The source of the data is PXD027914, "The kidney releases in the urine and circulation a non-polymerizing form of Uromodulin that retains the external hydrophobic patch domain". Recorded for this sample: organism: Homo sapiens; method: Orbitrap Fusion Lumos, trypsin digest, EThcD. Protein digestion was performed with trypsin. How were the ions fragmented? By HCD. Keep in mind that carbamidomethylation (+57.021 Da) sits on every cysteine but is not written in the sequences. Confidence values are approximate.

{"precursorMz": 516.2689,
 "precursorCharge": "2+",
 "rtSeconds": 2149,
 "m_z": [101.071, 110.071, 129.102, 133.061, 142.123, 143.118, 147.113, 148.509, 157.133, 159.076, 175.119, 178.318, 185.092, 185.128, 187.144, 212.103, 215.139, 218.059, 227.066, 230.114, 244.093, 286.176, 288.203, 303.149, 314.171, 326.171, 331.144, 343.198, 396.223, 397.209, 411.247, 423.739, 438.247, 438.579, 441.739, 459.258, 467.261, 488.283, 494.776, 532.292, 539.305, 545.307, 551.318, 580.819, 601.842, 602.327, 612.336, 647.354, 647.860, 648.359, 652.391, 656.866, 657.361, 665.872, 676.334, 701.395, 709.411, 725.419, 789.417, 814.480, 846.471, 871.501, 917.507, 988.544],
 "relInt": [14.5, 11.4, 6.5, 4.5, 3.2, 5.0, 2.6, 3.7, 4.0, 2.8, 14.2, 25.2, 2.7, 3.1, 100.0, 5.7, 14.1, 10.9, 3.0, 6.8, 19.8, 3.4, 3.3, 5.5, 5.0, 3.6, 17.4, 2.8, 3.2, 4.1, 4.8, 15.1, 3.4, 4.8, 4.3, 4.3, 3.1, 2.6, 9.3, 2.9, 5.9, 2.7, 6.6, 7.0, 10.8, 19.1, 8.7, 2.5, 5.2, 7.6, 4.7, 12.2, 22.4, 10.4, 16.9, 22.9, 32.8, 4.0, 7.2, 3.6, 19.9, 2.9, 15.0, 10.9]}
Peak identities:
| m/z | ion |
|---|---|
| 175.119 | y1 +R |
| 545.307 | y5 |
| 602.327 | y6 +G |
| 701.395 | y7 +V |
| 814.480 | y8 +I |
| 871.501 | y9 +G |
| 218.059 | b2 +CG |
| 331.144 | b3 +I |
| 303.149 | a3 |
Proposed peptides:
  CGIVGAVAER	0.99
PTMs: only the fixed ones; Theoretical neutral mass: 1030.5230 Da; Intensity explained: 16%; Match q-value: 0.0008; Measured neutral mass: 1030.523 Da; Order not shown by the fragments: A6-E9
Looks chimeric with: TIQTLAAHGIQHVR/3 at m/z 515.63, with b2 215.139, b3 343.198, y3 411.247, y4 539.305, y5 652.391, y6 709.411, y7 846.471, y8 917.507, y9 988.544